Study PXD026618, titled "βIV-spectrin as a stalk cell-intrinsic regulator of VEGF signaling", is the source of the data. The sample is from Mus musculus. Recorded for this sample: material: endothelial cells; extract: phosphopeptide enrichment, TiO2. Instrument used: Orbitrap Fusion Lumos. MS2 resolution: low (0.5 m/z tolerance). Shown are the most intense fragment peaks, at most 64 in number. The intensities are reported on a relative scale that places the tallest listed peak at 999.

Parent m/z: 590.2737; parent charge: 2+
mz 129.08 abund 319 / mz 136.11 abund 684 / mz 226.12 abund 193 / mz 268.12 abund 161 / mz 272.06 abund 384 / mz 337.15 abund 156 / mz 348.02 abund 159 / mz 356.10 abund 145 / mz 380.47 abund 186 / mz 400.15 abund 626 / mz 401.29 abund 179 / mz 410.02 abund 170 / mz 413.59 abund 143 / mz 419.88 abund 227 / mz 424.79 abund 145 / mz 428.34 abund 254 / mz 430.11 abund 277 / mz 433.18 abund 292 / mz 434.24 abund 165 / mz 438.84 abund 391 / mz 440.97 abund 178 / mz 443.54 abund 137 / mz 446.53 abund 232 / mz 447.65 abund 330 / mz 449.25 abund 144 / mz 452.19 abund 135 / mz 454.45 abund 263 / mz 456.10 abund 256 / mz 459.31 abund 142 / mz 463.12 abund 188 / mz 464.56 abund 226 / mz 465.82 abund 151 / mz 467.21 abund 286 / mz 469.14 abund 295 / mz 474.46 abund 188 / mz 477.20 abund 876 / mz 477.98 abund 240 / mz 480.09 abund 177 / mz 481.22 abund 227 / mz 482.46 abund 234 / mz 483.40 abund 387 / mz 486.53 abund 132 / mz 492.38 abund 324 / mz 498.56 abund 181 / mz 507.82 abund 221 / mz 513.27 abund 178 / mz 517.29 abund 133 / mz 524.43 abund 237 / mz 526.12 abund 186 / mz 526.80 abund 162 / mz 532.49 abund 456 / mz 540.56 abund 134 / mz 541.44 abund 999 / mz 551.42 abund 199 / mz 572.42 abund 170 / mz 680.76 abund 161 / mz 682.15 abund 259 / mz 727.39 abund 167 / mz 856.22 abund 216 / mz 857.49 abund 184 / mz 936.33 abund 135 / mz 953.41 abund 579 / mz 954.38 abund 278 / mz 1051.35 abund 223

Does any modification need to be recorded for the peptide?
The answer is yes: phosphorylation on S6.

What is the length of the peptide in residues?
The peptide is 9 residues long.

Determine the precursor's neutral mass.
Computed: 1178.533 Da. Method: (m/z − 1.00728) × 2.

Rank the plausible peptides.
KPEEES[+79.9663]PRK
Probability correct: 99%

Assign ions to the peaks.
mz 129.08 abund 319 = y1-18 / mz 136.11 abund 684 = ? / mz 226.12 abund 193 = b2 / mz 268.12 abund 161 = ? / mz 272.06 abund 384 = ? / mz 337.15 abund 156 = b3-18 / mz 348.02 abund 159 = ? / mz 356.10 abund 145 = ? / mz 380.47 abund 186 = ? / mz 400.15 abund 626 = y3 / mz 401.29 abund 179 = y3 isotope / mz 410.02 abund 170 = ? / mz 413.59 abund 143 = ? / mz 419.88 abund 227 = ? / mz 424.79 abund 145 = ? / mz 428.34 abund 254 = ? / mz 430.11 abund 277 = ? / mz 433.18 abund 292 = ? / mz 434.24 abund 165 = ? / mz 438.84 abund 391 = ? / mz 440.97 abund 178 = ? / mz 443.54 abund 137 = ? / mz 446.53 abund 232 = ? / mz 447.65 abund 330 = ? / mz 449.25 abund 144 = ? / mz 452.19 abund 135 = ? / mz 454.45 abund 263 = ? / mz 456.10 abund 256 = ? / mz 459.31 abund 142 = ? / mz 463.12 abund 188 = ? / mz 464.56 abund 226 = ? / mz 465.82 abund 151 = ? / mz 467.21 abund 286 = b4-17 / mz 469.14 abund 295 = ? / mz 474.46 abund 188 = ? / mz 477.20 abund 876 = y8-98^2+ / mz 477.98 abund 240 = ? / mz 480.09 abund 177 = ? / mz 481.22 abund 227 = ? / mz 482.46 abund 234 = ? / mz 483.40 abund 387 = ? / mz 486.53 abund 132 = ? / mz 492.38 abund 324 = ? / mz 498.56 abund 181 = ? / mz 507.82 abund 221 = ? / mz 513.27 abund 178 = ? / mz 517.29 abund 133 = ? / mz 524.43 abund 237 = ? / mz 526.12 abund 186 = ? / mz 526.80 abund 162 = ? / mz 532.49 abund 456 = ? / mz 540.56 abund 134 = ? / mz 541.44 abund 999 = precursor-98^2+ / mz 551.42 abund 199 = ? / mz 572.42 abund 170 = ? / mz 680.76 abund 161 = ? / mz 682.15 abund 259 = ? / mz 727.39 abund 167 = y6-98 / mz 856.22 abund 216 = ? / mz 857.49 abund 184 = ? / mz 936.33 abund 135 = ? / mz 953.41 abund 579 = y8-98 / mz 954.38 abund 278 = ? / mz 1051.35 abund 223 = y8

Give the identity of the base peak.
mz=541.44; ion=precursor-98^2+; description=the whole peptide after loss of phosphoric acid